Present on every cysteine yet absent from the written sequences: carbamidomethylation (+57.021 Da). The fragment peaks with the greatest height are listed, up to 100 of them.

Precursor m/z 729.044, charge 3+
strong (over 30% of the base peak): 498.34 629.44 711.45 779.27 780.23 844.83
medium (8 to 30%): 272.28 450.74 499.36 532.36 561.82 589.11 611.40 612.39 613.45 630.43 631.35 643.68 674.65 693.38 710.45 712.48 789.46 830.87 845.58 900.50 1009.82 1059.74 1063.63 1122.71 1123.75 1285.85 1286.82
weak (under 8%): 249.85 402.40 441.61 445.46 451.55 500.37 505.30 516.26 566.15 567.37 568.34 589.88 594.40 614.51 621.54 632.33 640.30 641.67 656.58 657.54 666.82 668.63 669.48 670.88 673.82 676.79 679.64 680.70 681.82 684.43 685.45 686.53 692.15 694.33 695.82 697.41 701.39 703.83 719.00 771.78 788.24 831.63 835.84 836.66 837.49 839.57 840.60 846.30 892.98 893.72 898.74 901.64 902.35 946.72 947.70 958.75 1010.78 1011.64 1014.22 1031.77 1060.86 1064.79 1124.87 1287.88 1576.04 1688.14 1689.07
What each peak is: -
Peptide call: none found

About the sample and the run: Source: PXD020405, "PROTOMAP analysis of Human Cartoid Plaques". organism=Homo sapiens. Sample details: material: carotid atherosclerotic plaque tissue; clinical group: carotid atherosclerosis; method: SDS-PAGE in-gel tryptic digest, label-free LC-MS/MS; fraction: gel band 7. Protease used: trypsin. Fragmentation | CID. Fragment m/z values are accurate only to about 0.5.